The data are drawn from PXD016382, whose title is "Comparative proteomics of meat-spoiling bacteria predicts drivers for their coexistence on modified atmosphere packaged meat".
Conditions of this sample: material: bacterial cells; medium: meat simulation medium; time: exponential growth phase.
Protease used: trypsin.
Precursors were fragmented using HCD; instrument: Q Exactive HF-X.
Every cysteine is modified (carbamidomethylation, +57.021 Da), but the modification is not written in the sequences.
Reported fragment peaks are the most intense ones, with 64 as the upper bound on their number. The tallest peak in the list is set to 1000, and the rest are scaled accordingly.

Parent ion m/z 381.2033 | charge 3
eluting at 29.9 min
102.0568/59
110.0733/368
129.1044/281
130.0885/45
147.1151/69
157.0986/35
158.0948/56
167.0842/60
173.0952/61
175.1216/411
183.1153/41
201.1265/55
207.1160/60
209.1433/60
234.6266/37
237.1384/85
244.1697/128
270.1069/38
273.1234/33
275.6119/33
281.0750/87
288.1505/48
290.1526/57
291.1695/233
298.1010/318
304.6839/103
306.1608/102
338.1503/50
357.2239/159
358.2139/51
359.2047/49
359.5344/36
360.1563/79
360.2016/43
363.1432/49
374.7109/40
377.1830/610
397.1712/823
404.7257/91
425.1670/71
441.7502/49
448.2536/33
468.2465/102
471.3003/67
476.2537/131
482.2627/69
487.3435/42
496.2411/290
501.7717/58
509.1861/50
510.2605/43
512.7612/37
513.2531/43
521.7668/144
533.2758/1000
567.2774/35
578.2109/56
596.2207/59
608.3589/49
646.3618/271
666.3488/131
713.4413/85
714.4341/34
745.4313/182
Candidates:
  VCHVIGVSDR - firm
Modified residues: only the fixed ones
Formula: C47H80N16O15S
Cleavages seen: 9 of 9
Neutral mass: 1140.588 Da
Explained peaks: y5 533.2758 | b3 397.1712 | y3 377.1830 | y1 175.1216 | H immonium 110.0733 | int CH 298.1010 | b4 496.2411 | int GV-CO 129.1044 | y6 646.3618 | y7 745.4313 | y9^2 521.7668 | y4 476.2537 | b6 666.3488 | a4 468.2465 | int HV 237.1384 | y3-NH3 360.1563 | int HV-CO 209.1433 | y2 290.1526 | y1-NH3 158.0948 | y8^2 441.7502 | y9-NH3^2 513.2531 | int CHVI 510.2605 | int CH-CO 270.1069 | y9-H2O^2 512.7612 | int GV 157.0986 | y2-NH3 273.1234